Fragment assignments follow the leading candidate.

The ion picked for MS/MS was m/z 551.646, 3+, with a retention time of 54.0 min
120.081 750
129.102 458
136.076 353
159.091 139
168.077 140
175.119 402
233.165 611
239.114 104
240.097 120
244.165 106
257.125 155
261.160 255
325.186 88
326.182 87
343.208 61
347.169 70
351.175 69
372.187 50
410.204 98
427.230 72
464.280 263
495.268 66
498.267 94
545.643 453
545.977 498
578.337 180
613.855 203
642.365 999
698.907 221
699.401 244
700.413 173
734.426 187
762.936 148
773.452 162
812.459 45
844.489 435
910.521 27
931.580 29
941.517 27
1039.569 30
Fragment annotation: y1 at 175.119 | y3 at 343.208 | y6 at 700.413 | y8^2 at 464.280 | y10^2 at 578.337 | y11^2 at 613.855 | y12^2 at 642.365 | y13^2 at 698.907 | y14^2 at 734.426 | y15^2 at 762.936 | b3 at 257.125 | b5 at 427.230 | b6 at 498.267 | y3-NH3 at 326.182 | y8-NH3 at 910.521 | y9-NH3 at 1039.569 | b2-H2O at 168.077 | b3-H2O at 239.114 | b3-NH3 at 240.097 | b5-NH3 at 410.204 | prec-H2O^3 at 545.643 | FL-CO internal at 233.165 | FL internal at 261.160 | immonium F at 120.081 | prec-H2O^3 isotope at 545.977
Leading candidate: QGALGAVEARPFLPAR
How sure: confident, 99%
Mods: none | Elemental formula: C74H121N23O20 | Monoisotopic mass: 1651.9158 Da | Protein: Zinc finger CCCH-type antiviral protein 1-like (Zc3hav1l, Q8BFR1) | Protein positions: 273-288 | Protein's organism: Mus musculus | Neutral mass: 1651.916 Da

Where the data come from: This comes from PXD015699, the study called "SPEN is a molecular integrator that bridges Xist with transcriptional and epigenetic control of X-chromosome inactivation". The analysed material came from Mus musculus. Experimental condition: material: nuclear extract; extract: GFP-trap immunoprecipitate. The enzyme used for digestion was trypsin. MS instrument: Q Exactive HF-X | fragmentation: HCD.